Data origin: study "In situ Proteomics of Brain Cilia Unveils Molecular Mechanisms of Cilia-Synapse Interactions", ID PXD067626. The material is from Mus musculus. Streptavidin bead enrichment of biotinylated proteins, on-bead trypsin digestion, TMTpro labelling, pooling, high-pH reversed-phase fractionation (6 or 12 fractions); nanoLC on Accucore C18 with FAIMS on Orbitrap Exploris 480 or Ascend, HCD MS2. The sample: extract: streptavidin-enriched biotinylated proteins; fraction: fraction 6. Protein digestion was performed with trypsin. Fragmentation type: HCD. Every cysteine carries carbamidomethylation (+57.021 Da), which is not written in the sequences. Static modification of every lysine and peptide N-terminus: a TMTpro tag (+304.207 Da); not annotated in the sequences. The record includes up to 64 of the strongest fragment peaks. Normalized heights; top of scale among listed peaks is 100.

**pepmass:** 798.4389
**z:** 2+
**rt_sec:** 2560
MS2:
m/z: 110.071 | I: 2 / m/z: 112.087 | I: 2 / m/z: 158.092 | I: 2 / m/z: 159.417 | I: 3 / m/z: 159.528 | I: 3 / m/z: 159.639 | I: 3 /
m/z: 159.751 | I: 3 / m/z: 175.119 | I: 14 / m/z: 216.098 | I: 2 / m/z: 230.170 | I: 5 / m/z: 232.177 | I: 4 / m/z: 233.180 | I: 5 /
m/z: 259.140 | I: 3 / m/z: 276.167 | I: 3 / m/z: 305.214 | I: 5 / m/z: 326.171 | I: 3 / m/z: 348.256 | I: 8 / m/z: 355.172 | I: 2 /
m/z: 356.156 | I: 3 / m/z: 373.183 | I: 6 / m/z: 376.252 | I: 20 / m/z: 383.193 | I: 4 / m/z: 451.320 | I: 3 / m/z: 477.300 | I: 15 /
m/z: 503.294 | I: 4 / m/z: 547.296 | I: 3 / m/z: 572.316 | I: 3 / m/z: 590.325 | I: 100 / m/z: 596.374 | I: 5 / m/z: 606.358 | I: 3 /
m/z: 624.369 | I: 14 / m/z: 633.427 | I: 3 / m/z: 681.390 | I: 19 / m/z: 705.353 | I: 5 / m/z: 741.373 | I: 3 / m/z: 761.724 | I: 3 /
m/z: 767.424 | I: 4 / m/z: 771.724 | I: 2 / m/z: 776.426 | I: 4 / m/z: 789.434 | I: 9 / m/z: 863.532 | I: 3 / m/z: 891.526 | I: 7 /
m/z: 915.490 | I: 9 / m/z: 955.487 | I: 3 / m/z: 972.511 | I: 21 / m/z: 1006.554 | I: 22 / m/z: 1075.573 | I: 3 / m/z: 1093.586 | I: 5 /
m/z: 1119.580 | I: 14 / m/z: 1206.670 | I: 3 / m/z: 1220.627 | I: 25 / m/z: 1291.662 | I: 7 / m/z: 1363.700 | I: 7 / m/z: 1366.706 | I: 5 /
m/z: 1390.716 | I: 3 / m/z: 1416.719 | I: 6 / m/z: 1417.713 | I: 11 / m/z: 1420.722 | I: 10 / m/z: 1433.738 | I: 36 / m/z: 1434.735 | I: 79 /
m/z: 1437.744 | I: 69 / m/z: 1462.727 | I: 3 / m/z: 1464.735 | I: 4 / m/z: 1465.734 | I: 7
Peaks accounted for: y(1) +R 175.119 | y(2) +T 276.167 | y(4) +LN 503.294 | y(5) +S 590.325 | y(6) +D 705.353 | y(8) +PL 915.490 | y(9) +G 972.511 | y(10) +F 1119.580 | y(11) +T 1220.627 | b(1) +A 376.252 | b(2) +T 477.300 | b(3) +F 624.369 | b(4) +G 681.390 | b(6) +PL 891.526 | b(7) +D 1006.554 | b(8) +S 1093.586 | b(9) +L 1206.670 | y(1)-NH3 158.092 | y(2)-NH3 259.140 | y(3)-NH3 373.183 | y(5)-H2O 572.316 | y(9)-NH3 955.487 | b(3)-H2O 606.358 | b(8)-H2O 1075.573 | a(1) 348.256 | a(3) 596.374 | a(6) 863.532 | p-H2O++ 789.434 | int(NT) 216.098 | int(PLD) 326.171 | int(GPLD) 383.193 | imm(R-NH3) 112.087 | intact tag 305.214
Possible sequences: {"ATFGPLDSLNTR": "99%"}
Explained intensity: 54%; Bonds covered: 10 of 11; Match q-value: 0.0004; Measured neutral mass: 1594.863 Da; Cleavage: one end was not made by the enzyme; Order not fixed by the main ion series: P5-L6